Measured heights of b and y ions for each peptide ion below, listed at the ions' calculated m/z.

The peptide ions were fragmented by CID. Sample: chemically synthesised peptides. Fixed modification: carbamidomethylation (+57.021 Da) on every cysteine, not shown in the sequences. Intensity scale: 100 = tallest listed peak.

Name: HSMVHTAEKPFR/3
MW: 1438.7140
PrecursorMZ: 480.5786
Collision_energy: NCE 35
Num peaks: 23
175.12 12 y1
225.10 18 b2
296.64 24 b5²⁺
338.69 24 y5²⁺
347.16 18 b6²⁺
374.21 12 y6²⁺
382.68 12 b7²⁺
419.24 41 y3
424.73 35 y7²⁺
447.20 29 b8²⁺
455.21 24 b4
493.26 12 y8²⁺
511.25 12 b9²⁺
542.80 12 y9²⁺
547.34 24 y4
592.27 18 b5
608.32 47 y10²⁺
633.31 18 b11²⁺
651.83 100 y11²⁺
676.38 29 y5
693.31 6 b6
747.41 29 y6
848.46 12 y7

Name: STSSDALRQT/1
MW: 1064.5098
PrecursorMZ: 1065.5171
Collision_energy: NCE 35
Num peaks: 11
404.23 2 y3
517.31 3 y4
549.22 2 b6
588.35 100 y5
662.30 3 b7
703.37 4 y6
790.41 9 y7
818.40 49 b8
877.44 5 y8
946.46 31 b9
978.49 2 y9

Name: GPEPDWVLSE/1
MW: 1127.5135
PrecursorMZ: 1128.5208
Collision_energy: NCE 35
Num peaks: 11
381.18 2 b4
496.20 9 b5
633.32 10 y5
682.28 22 b6
748.35 6 y6
781.35 84 b7
845.40 71 y7
894.44 100 b8
974.45 3 y8
981.47 54 b9
1071.50 2 y9

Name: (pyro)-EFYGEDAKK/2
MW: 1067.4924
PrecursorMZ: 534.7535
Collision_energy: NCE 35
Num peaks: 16
231.14 7 y4²⁺
259.11 5 b2
275.21 5 y2
324.17 4 y6²⁺
346.24 26 y3
405.70 80 y7²⁺
422.17 40 b3
461.27 52 y4
479.19 24 b4
590.31 19 y5
608.24 9 b5
647.34 100 y6
723.26 13 b6
794.30 5 b7
810.40 15 y7
922.39 4 b8

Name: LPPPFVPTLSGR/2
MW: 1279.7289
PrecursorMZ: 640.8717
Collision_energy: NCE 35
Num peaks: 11
211.14 4 b2
308.20 2 b3
487.28 4 y9²⁺
535.80 100 y10²⁺
584.33 62 y11²⁺
630.36 8 y6
651.39 3 b6
729.43 1 y7
876.49 1 y8
973.55 11 y9
1070.60 51 y10

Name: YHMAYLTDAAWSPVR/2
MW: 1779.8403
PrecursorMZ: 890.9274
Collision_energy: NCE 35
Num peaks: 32
301.13 47 b2
371.24 27 y3
432.17 27 b3
440.70 7 b7²⁺
458.27 87 y4
501.75 13 y9²⁺
503.21 40 b4
558.30 7 y10²⁺
644.35 80 y5
662.29 13 b11²⁺
666.27 47 b5
675.35 7 y12²⁺
705.81 13 b12²⁺
715.39 47 y6
740.87 27 y13²⁺
754.34 20 b13²⁺
779.35 60 b6
786.43 60 y7
803.87 7 b14²⁺
809.40 27 y14²⁺
880.40 33 b7
901.45 40 y8
995.43 33 b8
1002.50 100 y9
1066.47 40 b9
1115.58 100 y10
1137.50 67 b10
1278.65 100 y11
1323.58 87 b11
1349.68 73 y12
1410.61 40 b12
1480.73 100 y13

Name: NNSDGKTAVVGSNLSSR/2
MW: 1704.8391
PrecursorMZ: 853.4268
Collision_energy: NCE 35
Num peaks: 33
316.13 2 b3
349.18 6 y3
410.22 1 y8²⁺
431.15 8 b4
462.27 5 y4
488.17 5 b5
545.80 2 y11²⁺
576.31 9 y5
609.84 3 y12²⁺
616.27 10 b6
622.80 2 b13²⁺
638.35 22 y13²⁺
663.34 14 y6
695.87 3 y14²⁺
717.32 14 b7
720.36 93 y7
739.38 20 y15²⁺
788.35 13 b8
796.41 10 y16²⁺
819.43 100 y8
887.42 18 b9
918.50 53 y9
986.49 22 b10
989.54 55 y10
1043.51 3 b11
1090.59 87 y11
1130.54 1 b12
1218.68 8 y12
1275.70 31 y13
1357.67 4 b14
1390.73 7 y14
1444.70 1 b15
1477.76 5 y15

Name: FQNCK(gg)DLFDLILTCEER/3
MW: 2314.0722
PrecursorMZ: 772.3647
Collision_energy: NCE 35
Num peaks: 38
276.13 3 b2
304.16 6 y2
347.64 1 y5²⁺
390.18 3 b3
404.19 2 y6²⁺
433.20 7 y3
454.19 1 b6²⁺
460.73 2 y7²⁺
510.73 4 b7²⁺
517.27 3 y8²⁺
550.21 4 b4
584.27 6 b8²⁺
593.23 52 y4
641.78 25 b9²⁺
648.32 2 y10²⁺
694.28 100 y5
698.32 41 b10²⁺
704.86 4 y11²⁺
754.86 54 b11²⁺
762.37 1 y12²⁺
792.35 4 b5
807.37 97 y6
811.41 47 b12²⁺
861.93 33 b13²⁺
883.44 1 y13²⁺
907.37 6 b6
920.45 30 y7
941.94 4 b14²⁺
963.46 3 y14²⁺
1006.47 13 b15²⁺
1020.46 22 b7
1033.53 6 y8
1070.99 9 b16²⁺
1148.56 5 y9
1167.53 6 b8
1282.55 3 b9
1395.64 2 b10
1508.72 2 b11

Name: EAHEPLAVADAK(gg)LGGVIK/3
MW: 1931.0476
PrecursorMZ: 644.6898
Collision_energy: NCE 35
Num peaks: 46
201.09 4 b2
260.20 18 y2
282.62 2 b5²⁺
293.70 2 y6²⁺
338.15 9 b3
339.17 4 b6²⁺
359.27 8 y3
374.68 4 b7²⁺
414.77 16 y7²⁺
416.29 22 y4
424.22 13 b8²⁺
450.29 59 y8²⁺
459.74 7 b9²⁺
467.19 15 b4
473.31 100 y5
507.80 32 y9²⁺
517.25 9 b10²⁺
543.32 49 y10²⁺
552.77 7 b11²⁺
564.24 6 b5
586.39 100 y6
592.85 20 y11²⁺
628.37 14 y12²⁺
673.84 15 b12²⁺
677.33 8 b6
684.91 5 y13²⁺
730.38 68 b13²⁺
733.44 56 y14²⁺
748.36 35 b7
758.89 20 b14²⁺
787.40 21 b15²⁺
797.96 21 y15²⁺
828.53 62 y7
836.94 19 b16²⁺
847.43 44 b8
866.49 15 y16²⁺
893.48 34 b17²⁺
899.57 22 y8
902.01 18 y17²⁺
918.47 20 b9
1014.59 33 y9
1033.49 14 b10
1085.63 24 y10
1104.53 14 b11
1184.70 2 y11
1255.74 1 y12

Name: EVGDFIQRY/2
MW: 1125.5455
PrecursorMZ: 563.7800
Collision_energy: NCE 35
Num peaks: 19
182.08 9 y1
229.12 6 b2
286.14 1 b3
338.18 59 y2
363.70 2 y5²⁺
401.17 4 b4
421.21 2 y6²⁺
449.72 14 y7²⁺
466.24 100 y3
473.24 18 b8²⁺
499.26 2 y8²⁺
548.24 7 b5
579.32 51 y4
661.32 8 b6
726.39 31 y5
789.38 5 b7
841.42 4 y6
898.44 31 y7
945.48 10 b8

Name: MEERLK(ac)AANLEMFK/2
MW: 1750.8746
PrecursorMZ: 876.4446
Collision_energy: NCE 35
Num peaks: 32
294.18 12 y2
390.13 1 b3
425.22 21 y3
450.73 2 b7²⁺
486.25 3 b8²⁺
543.27 9 b9²⁺
546.23 4 b4
547.29 1 y9²⁺
554.26 15 y4
599.82 14 b10²⁺
603.83 2 y10²⁺
659.32 3 b5
664.34 16 b11²⁺
667.35 10 y5
681.88 19 y11²⁺
729.86 7 b12²⁺
746.40 100 y12²⁺
781.39 9 y6
803.39 6 b13²⁺
810.92 6 y13²⁺
829.42 20 b6
852.43 14 y7
900.46 16 b7
923.47 14 y8
971.50 18 b8
1085.54 17 b9
1093.57 9 y9
1198.62 27 b10
1206.66 8 y10
1327.67 62 b11
1458.71 50 b12
1605.78 26 b13